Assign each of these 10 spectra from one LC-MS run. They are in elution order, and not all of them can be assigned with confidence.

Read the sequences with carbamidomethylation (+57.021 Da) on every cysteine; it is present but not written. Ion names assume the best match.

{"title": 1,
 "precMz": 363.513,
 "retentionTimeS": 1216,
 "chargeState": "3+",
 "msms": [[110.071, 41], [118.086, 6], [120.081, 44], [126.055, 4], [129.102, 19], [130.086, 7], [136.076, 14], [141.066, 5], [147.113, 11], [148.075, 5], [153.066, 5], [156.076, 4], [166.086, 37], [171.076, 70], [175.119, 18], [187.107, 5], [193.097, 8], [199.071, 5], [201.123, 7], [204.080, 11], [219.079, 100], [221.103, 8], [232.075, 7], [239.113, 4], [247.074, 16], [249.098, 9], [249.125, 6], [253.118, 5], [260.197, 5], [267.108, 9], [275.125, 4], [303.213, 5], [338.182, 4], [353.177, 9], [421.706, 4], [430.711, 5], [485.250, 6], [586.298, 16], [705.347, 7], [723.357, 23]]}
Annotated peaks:
imm H: 110.071
imm F: 120.081
imm Y: 136.076
y1: 175.119
a2: 201.123
y2: 338.182
y5-18(2+): 353.177
y6-18(2+): 421.706
y6(2+): 430.711
y3: 485.250
y4: 586.298
y5-18: 705.347
y5: 723.357
Assignment: VEHHTFYR
How sure: near certain
Backbone bonds with an ion: 6 of 7
Protein: Protein 4.1 (EPB41L2, A0A3Q1LWK1)

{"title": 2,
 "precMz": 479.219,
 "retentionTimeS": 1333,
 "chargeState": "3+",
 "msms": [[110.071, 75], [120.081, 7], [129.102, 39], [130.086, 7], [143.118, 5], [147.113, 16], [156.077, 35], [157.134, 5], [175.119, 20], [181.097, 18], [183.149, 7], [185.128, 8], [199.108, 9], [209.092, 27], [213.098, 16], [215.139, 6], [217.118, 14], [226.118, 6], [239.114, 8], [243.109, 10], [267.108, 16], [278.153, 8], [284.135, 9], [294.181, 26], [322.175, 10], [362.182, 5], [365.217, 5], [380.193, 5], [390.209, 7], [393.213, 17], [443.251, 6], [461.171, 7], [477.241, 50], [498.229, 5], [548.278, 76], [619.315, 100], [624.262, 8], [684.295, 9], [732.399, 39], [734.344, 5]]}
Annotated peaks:
imm H: 110.071
y1: 156.077
y2: 213.098
a2: 239.114
b2: 267.108
y3: 284.135
b3-18: 362.182
b3: 380.193
y5: 498.229
b5: 624.262
y7: 684.295
b6-18: 734.344
Assignment: HELEDKGEDVAGH
How sure: near certain
Backbone bonds with an ion: 8 of 12
Protein: RP1 like 1 (RP1L1, E1BN32)

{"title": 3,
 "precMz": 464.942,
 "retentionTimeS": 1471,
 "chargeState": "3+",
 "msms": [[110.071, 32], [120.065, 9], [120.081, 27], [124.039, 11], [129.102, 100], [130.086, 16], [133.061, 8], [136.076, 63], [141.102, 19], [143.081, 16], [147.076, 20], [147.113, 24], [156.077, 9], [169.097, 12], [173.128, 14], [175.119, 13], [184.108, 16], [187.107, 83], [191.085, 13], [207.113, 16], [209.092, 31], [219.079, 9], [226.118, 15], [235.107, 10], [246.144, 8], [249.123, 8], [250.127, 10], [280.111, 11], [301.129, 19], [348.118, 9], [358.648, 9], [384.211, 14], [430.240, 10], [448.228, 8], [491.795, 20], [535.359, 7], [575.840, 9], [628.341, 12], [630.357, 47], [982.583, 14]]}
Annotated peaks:
imm H: 110.071
imm F: 120.081
y1-18: 129.102
y1-17: 130.086
y1: 147.113
b2-17: 226.118
PNHV internal: 448.228
y8(2+): 491.795
y4: 535.359
y10(2+): 575.840
y8: 982.583
Assignment: NKPAPNHVIFKK
How sure: very likely
Backbone bonds with an ion: 4 of 11
Protein: S-arrestin (SAG, P08168)

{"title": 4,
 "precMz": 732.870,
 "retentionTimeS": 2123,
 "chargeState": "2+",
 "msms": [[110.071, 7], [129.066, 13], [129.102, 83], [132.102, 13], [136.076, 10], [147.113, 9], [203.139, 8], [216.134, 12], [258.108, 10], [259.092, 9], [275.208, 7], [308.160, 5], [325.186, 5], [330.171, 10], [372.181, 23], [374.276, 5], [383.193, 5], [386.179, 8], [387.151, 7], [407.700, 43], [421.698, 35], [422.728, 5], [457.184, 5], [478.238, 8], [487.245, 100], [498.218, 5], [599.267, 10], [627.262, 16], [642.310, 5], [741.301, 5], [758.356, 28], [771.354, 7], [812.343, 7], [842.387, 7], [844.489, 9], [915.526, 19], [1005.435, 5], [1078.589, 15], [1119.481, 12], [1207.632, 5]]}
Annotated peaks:
b2: 129.066
y1-18: 129.102
imm Y: 136.076
y1: 147.113
b3: 258.108
y2: 275.208
y3: 374.276
b4: 387.151
y7: 844.489
y8: 915.526
y9: 1078.589
y10: 1207.632
Assignment: GAEEYAQQDVVKK
How sure: near certain
Backbone bonds with an ion: 8 of 12
Protein: 2',3'-cyclic-nucleotide 3'-phosphodiesterase (CNP, P06623)

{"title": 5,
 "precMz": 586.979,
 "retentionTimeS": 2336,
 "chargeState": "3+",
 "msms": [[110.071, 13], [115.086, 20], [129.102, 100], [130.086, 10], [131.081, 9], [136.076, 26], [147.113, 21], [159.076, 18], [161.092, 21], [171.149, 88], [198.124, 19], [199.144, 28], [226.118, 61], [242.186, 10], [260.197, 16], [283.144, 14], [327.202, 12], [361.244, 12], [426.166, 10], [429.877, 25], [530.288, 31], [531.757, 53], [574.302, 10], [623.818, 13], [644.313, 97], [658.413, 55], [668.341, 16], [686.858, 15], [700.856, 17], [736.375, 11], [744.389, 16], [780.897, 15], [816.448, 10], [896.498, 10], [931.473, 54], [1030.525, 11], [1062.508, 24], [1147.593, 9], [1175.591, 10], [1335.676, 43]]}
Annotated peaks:
imm H: 110.071
y2: 161.092
a2: 171.149
b2: 199.144
b10(2+): 530.288
y13(2+): 668.341
y15(2+): 780.897
y10: 1030.525
y13: 1335.676
Assignment: VVPQPAHSSRPSQNIAA
How sure: very likely
Backbone bonds with an ion: 5 of 16

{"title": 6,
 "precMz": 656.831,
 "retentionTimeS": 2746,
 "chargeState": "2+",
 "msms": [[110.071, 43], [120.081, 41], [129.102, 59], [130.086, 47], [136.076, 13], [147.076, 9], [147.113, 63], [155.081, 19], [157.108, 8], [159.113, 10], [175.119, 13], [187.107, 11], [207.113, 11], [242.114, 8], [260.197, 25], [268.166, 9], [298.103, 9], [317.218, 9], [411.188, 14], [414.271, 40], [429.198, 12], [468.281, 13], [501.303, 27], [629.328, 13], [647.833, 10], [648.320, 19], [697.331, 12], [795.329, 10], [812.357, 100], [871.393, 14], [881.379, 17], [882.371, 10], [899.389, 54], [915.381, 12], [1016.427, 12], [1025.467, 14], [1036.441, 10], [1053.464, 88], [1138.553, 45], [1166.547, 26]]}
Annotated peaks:
imm F: 120.081
y1-18: 129.102
y1-17: 130.086
imm Y: 136.076
y1: 147.113
PG internal: 155.081
SPG internal: 242.114
y2: 260.197
PGL internal: 268.166
y3: 317.218
y4: 414.271
y5: 501.303
p-17(2+): 648.320
b5: 697.331
b6-17: 795.329
b6: 812.357
a7: 871.393
b7-18: 881.379
b7: 899.389
a9: 1025.467
b9-17: 1036.441
b9: 1053.464
a10: 1138.553
b10: 1166.547
Assignment: RFYTEDSPGLK
How sure: near certain
Backbone bonds with an ion: 6 of 10
Protein: SEC61 translocon subunit beta (SEC61B, A0ABI0NPR5)

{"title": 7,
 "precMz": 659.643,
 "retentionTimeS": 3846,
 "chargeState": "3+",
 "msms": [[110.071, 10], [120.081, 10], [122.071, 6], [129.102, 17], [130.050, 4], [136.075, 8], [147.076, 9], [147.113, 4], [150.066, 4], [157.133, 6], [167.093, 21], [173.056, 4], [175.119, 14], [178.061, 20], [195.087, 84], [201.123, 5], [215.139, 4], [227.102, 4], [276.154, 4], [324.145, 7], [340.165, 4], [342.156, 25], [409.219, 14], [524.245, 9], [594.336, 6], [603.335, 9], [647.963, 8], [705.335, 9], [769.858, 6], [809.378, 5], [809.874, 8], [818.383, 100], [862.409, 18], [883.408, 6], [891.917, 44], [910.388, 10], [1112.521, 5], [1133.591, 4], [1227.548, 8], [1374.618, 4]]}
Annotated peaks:
imm H: 110.071
imm F: 120.081
a2: 167.093
y1: 175.119
b2: 195.087
LT internal: 215.139
PE internal: 227.102
b3-18: 324.145
b3: 342.156
y3: 409.219
y4: 524.245
y12(2+): 705.335
y13(2+): 769.858
y14-18(2+): 809.378
y14-17(2+): 809.874
y14(2+): 818.383
y15-17(2+): 883.408
y15(2+): 891.917
y8: 910.388
Assignment: GHFPELTREPSSDDFSR
How sure: near certain
Backbone bonds with an ion: 8 of 16
Protein: Phospholipid-transporting ATPase IB (ATP8A2, C7EXK4)

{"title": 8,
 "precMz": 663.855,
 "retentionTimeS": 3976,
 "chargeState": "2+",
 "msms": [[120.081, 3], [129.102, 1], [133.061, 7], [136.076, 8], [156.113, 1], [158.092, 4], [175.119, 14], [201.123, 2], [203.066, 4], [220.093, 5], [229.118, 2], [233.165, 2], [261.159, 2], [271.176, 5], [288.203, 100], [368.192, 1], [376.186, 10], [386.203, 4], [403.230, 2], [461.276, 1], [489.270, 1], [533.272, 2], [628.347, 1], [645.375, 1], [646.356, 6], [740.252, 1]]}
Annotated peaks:
y1: 133.061
y2: 261.159
Assignment: GSLESTLAHGLKN
How sure: toss-up

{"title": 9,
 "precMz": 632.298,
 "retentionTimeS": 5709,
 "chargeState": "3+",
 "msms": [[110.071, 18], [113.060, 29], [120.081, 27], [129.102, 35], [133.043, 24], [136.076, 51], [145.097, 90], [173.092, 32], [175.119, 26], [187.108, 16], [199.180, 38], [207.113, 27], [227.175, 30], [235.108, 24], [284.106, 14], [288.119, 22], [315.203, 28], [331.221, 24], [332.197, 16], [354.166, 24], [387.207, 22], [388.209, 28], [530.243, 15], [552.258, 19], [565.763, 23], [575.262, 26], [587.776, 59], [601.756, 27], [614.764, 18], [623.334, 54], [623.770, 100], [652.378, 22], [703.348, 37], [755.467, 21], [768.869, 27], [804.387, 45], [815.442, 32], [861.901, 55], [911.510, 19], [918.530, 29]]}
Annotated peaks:
imm F: 120.081
imm C(cam): 133.043
a2: 145.097
b2: 173.092
y1: 175.119
b3: 288.119
y2: 331.221
y10(2+): 623.334
y11(2+): 703.348
y12(2+): 768.869
y13(2+): 804.387
y14(2+): 861.901
Assignment: TADAMCPILEFEADRR
How sure: very likely
Backbone bonds with an ion: 7 of 15
Protein: V-type proton ATPase subunit d 1 (ATP6V0D1, P61420)

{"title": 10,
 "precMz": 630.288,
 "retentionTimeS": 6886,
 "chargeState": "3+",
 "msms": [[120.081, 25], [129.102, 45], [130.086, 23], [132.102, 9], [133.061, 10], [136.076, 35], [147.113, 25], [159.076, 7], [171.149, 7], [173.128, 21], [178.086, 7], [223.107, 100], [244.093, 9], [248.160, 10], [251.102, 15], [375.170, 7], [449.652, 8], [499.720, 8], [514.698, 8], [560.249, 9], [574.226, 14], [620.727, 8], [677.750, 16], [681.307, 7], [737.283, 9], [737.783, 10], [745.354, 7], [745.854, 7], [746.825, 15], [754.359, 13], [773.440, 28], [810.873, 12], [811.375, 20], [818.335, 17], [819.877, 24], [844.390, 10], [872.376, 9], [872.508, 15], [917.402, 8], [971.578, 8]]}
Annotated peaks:
imm F: 120.081
y1-18: 129.102
y1-17: 130.086
imm Y: 136.076
y1: 147.113
a2: 223.107
b2: 251.102
y12-18(2+): 745.354
y12-17(2+): 745.854
y12(2+): 754.359
y13-18(2+): 810.873
y13-17(2+): 811.375
y13(2+): 819.877
Assignment: SYMTYVDNIDNFLKK with a calcium ion in place of two protons (+37.947 Da); the site is not settled
How sure: toss-up

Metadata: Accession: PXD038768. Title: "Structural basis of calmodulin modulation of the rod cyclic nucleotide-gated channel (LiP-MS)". Sampled organism(s): Bos taurus. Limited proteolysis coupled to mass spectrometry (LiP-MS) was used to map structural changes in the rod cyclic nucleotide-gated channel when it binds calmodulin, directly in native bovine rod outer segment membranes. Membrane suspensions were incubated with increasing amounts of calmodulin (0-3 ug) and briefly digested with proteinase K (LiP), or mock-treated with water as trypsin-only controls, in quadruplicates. The peptides come from proteins digested with trypsin. Instrument and fragmentation method: Orbitrap Exploris 480, HCD.